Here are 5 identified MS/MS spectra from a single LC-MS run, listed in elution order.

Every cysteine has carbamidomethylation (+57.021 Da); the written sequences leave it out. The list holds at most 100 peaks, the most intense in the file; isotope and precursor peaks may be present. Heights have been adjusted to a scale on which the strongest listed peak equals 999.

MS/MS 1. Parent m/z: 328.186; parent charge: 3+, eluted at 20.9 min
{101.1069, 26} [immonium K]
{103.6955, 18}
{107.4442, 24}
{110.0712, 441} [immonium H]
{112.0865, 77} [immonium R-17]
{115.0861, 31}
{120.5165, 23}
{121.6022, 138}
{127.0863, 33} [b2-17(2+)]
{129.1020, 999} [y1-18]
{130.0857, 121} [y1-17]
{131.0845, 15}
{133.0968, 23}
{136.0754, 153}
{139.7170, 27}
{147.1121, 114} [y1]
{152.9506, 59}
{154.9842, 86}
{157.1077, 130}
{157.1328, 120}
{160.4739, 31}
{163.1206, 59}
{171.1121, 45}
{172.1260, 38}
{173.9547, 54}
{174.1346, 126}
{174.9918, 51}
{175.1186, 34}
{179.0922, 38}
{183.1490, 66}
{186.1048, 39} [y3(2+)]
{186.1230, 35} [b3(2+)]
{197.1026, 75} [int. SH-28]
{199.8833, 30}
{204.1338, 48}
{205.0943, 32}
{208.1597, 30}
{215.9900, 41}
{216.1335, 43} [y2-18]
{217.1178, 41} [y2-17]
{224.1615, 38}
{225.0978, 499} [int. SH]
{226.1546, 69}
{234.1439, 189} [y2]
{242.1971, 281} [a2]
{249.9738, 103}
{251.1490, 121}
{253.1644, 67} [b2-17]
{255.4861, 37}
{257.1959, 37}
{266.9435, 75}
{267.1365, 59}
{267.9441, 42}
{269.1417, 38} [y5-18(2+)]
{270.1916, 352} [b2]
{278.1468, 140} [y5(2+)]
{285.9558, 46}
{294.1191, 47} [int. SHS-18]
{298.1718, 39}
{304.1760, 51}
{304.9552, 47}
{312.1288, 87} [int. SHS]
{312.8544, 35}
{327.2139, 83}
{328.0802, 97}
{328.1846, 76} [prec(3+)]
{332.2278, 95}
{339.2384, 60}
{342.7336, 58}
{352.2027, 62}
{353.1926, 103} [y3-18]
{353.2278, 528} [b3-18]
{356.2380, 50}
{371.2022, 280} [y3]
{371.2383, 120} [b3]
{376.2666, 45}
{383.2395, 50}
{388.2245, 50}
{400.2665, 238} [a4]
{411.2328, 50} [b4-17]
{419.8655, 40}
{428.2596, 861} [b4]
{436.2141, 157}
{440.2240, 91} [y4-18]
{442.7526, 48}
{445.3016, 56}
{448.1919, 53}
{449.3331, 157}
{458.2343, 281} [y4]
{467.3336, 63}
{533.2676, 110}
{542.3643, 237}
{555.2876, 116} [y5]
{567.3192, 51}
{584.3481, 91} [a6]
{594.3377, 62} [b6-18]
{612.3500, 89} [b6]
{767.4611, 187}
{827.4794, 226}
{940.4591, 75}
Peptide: RLTGPSHSK, probability 0.99
Bond coverage: 7 of 8
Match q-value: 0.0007

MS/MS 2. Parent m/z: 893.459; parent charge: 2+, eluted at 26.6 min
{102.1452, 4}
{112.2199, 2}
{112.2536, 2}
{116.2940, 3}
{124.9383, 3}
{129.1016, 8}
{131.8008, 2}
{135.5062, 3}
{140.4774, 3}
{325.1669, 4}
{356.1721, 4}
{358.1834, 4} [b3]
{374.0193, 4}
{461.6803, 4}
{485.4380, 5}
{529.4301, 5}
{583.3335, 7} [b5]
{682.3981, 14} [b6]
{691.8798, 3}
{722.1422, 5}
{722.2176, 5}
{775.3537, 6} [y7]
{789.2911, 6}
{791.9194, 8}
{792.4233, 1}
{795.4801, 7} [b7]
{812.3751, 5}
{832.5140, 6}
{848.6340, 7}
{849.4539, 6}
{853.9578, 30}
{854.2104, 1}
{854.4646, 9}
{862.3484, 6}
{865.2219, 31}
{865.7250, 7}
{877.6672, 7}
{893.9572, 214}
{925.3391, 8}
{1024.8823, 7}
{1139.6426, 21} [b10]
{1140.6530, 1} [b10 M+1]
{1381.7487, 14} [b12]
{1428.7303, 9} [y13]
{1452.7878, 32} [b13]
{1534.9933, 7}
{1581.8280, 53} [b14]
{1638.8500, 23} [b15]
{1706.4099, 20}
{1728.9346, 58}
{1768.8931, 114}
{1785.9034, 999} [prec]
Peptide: RSNPKVLSEKQNAEGE, probability 0.90
Bond coverage: 10 of 15
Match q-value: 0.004

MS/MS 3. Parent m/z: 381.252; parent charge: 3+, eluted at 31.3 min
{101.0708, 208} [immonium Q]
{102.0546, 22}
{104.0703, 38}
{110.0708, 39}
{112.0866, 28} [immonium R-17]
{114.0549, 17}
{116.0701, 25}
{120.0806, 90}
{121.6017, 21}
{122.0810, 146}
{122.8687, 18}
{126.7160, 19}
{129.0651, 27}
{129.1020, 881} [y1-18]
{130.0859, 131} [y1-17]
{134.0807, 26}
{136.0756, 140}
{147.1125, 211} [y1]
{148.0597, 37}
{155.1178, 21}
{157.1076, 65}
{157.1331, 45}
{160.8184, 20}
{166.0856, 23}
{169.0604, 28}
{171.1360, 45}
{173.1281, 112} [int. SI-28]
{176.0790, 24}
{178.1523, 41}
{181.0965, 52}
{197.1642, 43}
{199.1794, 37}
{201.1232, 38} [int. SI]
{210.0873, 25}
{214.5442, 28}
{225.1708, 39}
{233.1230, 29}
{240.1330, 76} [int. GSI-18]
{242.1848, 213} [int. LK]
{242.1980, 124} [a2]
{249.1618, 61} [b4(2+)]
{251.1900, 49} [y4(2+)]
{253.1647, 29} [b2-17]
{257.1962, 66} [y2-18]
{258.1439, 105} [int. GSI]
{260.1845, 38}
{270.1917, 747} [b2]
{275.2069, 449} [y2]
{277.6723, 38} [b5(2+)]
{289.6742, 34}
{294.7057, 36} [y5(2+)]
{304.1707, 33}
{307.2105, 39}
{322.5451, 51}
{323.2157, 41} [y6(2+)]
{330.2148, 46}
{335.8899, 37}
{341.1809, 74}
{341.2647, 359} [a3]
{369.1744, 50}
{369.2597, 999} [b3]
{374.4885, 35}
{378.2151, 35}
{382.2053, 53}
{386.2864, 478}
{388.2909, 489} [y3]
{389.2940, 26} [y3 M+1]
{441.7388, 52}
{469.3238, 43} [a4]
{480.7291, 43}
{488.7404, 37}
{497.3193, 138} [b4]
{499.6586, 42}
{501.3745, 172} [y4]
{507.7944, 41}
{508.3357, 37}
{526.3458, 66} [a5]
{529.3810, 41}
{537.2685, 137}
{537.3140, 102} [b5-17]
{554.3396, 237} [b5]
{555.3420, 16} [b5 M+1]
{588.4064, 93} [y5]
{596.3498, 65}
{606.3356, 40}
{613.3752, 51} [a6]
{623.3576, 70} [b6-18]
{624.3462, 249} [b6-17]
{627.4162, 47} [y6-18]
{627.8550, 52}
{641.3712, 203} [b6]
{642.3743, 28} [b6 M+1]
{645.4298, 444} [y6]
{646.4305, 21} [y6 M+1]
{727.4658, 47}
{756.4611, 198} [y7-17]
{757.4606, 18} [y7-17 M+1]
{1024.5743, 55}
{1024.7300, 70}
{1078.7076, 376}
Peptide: RLVQGSILKK, probability 0.99
Bond coverage: 8 of 9
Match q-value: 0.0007

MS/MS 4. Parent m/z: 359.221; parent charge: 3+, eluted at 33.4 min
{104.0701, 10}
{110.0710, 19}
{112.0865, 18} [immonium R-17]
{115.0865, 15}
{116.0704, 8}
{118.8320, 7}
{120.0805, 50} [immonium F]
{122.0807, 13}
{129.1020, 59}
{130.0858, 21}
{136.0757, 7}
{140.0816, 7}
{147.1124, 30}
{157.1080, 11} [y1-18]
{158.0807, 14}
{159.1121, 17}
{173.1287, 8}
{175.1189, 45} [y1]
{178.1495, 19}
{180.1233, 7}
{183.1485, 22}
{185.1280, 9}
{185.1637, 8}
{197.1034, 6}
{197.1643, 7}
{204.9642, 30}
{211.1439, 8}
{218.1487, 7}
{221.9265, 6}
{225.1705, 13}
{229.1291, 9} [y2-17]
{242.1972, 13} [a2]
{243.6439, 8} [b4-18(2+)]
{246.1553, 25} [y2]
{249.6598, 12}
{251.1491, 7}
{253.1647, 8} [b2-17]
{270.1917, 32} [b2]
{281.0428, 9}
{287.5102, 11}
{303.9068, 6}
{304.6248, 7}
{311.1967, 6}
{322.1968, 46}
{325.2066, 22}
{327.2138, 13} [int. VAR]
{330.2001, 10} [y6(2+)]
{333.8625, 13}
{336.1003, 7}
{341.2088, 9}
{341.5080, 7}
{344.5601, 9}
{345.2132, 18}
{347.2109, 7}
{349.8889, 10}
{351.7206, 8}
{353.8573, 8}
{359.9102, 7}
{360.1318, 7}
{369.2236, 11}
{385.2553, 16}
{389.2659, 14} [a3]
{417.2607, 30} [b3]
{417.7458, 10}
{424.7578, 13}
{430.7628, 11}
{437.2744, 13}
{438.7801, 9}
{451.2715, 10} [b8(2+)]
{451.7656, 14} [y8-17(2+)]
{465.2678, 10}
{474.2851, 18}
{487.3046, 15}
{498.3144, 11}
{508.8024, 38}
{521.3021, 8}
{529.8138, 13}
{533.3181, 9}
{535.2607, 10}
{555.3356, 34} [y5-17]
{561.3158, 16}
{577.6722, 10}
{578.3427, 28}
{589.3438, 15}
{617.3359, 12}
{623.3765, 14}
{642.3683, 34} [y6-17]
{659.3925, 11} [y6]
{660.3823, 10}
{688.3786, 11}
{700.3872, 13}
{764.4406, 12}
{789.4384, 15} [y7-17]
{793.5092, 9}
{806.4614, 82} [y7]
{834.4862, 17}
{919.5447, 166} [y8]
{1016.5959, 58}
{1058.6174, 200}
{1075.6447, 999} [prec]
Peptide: RLFSVARAR, probability 0.99
Bond coverage: 5 of 8
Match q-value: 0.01

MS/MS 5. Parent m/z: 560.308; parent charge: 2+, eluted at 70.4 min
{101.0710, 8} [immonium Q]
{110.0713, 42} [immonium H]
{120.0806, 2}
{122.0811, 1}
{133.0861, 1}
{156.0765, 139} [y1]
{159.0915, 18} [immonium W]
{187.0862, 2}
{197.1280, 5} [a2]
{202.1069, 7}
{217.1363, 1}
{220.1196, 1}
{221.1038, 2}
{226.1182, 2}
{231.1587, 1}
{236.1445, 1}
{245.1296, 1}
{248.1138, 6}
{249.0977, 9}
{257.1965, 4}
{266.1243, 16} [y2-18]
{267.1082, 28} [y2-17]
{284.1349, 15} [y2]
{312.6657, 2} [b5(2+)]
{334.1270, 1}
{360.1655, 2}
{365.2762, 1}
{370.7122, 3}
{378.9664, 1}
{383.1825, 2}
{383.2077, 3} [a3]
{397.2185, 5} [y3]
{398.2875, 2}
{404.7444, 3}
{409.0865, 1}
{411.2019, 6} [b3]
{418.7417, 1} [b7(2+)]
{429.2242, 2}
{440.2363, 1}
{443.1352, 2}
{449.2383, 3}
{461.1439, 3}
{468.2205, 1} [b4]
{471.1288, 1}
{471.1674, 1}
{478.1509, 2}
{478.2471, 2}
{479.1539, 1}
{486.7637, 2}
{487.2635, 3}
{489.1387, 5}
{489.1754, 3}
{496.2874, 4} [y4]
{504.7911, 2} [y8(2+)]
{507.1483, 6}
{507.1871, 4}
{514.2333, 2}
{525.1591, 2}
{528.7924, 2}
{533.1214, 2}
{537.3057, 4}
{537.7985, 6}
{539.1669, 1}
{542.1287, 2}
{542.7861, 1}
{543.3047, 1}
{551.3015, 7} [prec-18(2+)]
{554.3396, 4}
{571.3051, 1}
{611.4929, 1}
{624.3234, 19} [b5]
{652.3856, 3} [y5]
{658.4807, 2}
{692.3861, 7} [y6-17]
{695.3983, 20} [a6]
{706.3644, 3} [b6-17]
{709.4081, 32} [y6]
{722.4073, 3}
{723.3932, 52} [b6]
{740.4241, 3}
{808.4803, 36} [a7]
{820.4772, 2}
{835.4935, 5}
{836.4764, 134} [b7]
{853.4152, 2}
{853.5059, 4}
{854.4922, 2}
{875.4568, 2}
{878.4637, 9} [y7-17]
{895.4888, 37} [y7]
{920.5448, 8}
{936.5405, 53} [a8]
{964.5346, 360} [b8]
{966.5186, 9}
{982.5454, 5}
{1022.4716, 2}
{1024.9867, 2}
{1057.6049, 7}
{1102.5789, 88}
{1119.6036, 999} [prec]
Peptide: [Gln->pyro-Glu]-QLWGRVIQH, probability 0.99
Bond coverage: 8 of 8
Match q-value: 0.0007

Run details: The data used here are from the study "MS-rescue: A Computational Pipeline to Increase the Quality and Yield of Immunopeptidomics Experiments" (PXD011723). The analysed material came from Homo sapiens. Immunopeptidomics of the Jurkat T-cell leukemia line, in which HLA class I peptides were isolated after cell lysis with different detergents at concentrations above or below their critical micelle concentration. The data serve to test a computational pipeline that refines peptide-spectrum assignment using the HLA allele binding specificities of the cell line. Detergent lysis, W6/32 anti-HLA class I immunoprecipitation, acid elution, reversed-phase prefractionation pooled into two fractions (odd/even), nano-UPLC-MS/MS on Orbitrap Fusion Lumos, unspecific cleavage, label-free. A protease was not used on the sample before the peptides were measured. Spectra were acquired on Orbitrap Fusion Lumos.